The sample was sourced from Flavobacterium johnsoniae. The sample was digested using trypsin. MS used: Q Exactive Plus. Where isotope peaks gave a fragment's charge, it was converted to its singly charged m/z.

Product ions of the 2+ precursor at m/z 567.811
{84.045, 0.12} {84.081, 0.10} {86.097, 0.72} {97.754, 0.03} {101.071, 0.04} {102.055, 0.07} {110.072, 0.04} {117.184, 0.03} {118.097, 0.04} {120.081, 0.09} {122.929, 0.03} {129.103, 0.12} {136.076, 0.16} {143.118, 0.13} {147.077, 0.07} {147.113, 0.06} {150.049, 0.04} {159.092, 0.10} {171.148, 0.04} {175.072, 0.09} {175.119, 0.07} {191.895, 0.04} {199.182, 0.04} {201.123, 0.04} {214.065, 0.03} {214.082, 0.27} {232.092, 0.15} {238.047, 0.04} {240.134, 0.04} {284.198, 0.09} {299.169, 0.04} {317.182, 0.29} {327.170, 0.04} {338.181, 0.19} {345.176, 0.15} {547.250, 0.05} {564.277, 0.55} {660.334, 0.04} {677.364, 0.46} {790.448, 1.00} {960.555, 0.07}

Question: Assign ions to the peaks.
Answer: 175.119 is y1 +R, 338.181 is y2 +Y, 564.277 is y4 +PE, 677.364 is y5 +L, 790.448 is y6 +I, 960.555 is y8 +GI, 175.072 is b2 +SS, 232.092 is b3 +G, 345.176 is b4 +I, 547.250 is y4-NH3, 660.334 is y5-NH3, 214.082 is b3-H2O, 327.170 is b4-H2O, 147.077 is a2, 317.182 is a4, 284.198 is internal-GII, 84.045 is imm E-H2O, 86.097 is imm L/I, 102.055 is imm E, 136.076 is imm Y

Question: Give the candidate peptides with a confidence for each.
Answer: SSGIILPEYR
Conf.: 99%
Next best: none

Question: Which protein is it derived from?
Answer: GldJ (gldJ, Q8KRM8), residues 258 to 267.